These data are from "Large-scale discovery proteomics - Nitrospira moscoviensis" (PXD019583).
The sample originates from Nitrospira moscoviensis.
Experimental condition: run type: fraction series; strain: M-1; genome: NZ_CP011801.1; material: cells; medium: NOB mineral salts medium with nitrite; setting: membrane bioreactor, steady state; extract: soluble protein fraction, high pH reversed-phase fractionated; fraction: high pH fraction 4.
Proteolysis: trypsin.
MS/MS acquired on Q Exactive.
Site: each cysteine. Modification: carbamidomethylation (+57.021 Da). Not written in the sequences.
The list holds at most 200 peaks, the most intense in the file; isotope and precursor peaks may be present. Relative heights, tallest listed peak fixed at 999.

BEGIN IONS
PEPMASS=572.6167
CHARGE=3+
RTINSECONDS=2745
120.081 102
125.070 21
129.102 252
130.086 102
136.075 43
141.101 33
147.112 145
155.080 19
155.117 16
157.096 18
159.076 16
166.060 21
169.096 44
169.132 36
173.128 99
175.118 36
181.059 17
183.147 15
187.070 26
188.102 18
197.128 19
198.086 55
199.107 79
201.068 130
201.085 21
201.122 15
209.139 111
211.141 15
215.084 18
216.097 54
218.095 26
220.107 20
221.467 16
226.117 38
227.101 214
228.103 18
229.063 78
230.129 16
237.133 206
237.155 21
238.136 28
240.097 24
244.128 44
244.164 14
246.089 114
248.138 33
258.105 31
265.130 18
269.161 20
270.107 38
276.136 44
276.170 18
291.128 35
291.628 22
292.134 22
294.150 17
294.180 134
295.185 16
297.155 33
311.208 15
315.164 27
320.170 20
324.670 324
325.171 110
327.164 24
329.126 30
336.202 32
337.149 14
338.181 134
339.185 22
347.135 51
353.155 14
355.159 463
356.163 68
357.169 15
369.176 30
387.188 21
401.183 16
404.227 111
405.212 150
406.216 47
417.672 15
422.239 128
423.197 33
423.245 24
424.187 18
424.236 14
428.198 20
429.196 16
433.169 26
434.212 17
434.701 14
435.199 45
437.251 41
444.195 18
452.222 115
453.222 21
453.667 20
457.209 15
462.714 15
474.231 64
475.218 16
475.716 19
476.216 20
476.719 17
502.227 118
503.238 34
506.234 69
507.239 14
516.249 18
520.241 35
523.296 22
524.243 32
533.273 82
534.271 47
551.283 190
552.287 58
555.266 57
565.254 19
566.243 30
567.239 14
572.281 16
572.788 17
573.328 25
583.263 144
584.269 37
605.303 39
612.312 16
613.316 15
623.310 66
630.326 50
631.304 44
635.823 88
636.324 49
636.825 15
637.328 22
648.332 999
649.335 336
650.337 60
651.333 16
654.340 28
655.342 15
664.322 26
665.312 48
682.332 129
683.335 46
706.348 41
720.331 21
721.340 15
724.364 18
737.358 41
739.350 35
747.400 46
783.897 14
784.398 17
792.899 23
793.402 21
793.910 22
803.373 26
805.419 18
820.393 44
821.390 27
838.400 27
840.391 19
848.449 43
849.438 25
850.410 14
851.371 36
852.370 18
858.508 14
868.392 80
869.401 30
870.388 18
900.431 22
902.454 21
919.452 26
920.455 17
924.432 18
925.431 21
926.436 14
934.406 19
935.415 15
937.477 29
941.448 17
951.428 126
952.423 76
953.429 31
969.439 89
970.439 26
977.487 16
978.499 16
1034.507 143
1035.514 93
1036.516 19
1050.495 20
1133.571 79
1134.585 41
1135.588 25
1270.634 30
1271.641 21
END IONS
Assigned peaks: 120.081 [imm. F], 129.102 [y1-H2O], 130.086 [y1-NH3], 147.112 [y1], 157.096 [VG internal], 159.076 [GE-CO internal], 169.132 [VP-CO internal], 173.128 [TV-CO internal], 187.070 [GE internal], 188.102 [NT-CO internal], 197.128 [VP internal], 198.086 [NT-H2O internal], 199.107 [PE-CO internal], 201.122 [TV internal], 209.139 [VH-CO internal], 216.097 [NT internal], 218.095 [a2], 227.101 [PE internal], 228.103 [PE internal+i], 229.063 [b2-NH3], 237.133 [VH internal], 238.136 [VH internal+i], 240.097 [EQ-H2O internal], 246.089 [b2], 258.105 [EQ internal], 276.170 [y2-H2O], 294.180 [y2], 295.185 [y2+i], 297.155 [NTV-H2O internal], 315.164 [NTV internal], 320.170 [TVH-H2O internal], 324.670 [y5²⁺], 325.171 [y5²⁺+i], 329.126 [b3-H2O], 336.202 [VHV internal], 337.149 [PEQ-H2O internal], 338.181 [TVH internal], 339.185 [TVH internal+i], 347.135 [b3], 355.159 [PEQ internal], 356.163 [PEQ internal+i], 357.169 [PEQ internal+2i], 387.188 [VGET internal], 404.227 [y3-H2O], 405.212 [y3-NH3], 406.216 [y3-NH3+i], 422.239 [y3], 423.197 [HVGE internal], 423.245 [y3+i], 428.198 [b4-H2O], 434.701 [b8²⁺], 437.251 [TVHV internal], 452.222 [NTVH internal], 453.222 [NTVH internal+i], 476.216 [b9-H2O²⁺], 476.719 [b9-H2O²⁺+i], 502.227 [PEQF internal], 533.273 [y4-H2O], 534.271 [y4-H2O+i], 551.283 [y4], 552.287 [y4+i], 555.266 [a5], 565.254 [b5-H2O], 566.243 [b5-NH3], 583.263 [b5], 584.269 [b5+i], 630.326 [y5-H2O], 631.304 [y5-NH3], 635.823 [y11²⁺], 636.324 [y11²⁺+i], 636.825 [y11²⁺+2i], 637.328 [y11²⁺+3i], 648.332 [y5], 649.335 [y5+i], 650.337 [y5+2i], 654.340 [a6], 655.342 [a6+i], 664.322 [b6-H2O], 665.312 [b6-NH3], 682.332 [b6], 683.335 [b6+i], 739.350 [b7], 747.400 [y6], 783.897 [y14-H2O²⁺], 784.398 [y14-H2O²⁺+i], 792.899 [y14²⁺], 793.402 [y14²⁺+i], 793.910 [y14²⁺+2i], 848.449 [y7], 851.371 [b8-NH3], 852.370 [b8-NH3+i], 868.392 [b8], 869.401 [b8+i], 941.448 [a9], 951.428 [b9-H2O], 969.439 [b9], 970.439 [b9+i], 977.487 [y8], 978.499 [y8+i], 1034.507 [y9], 1035.514 [y9+i], 1036.516 [y9+2i], 1050.495 [b10-H2O], 1133.571 [y10], 1270.634 [y11], 1271.641 [y11+i]
First choice: MNTVHVGETVPEQFK [very strong, 99%]
Modifications: none
Elemental formula: C75H118N20O24S
Calculated monoisotopic mass: 1714.8349 Da
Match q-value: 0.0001
Protein match: Bacterioferritin (bfrB, A0A0K2G8K8)
Organism: Nitrospira moscoviensis
Order taken from the database: none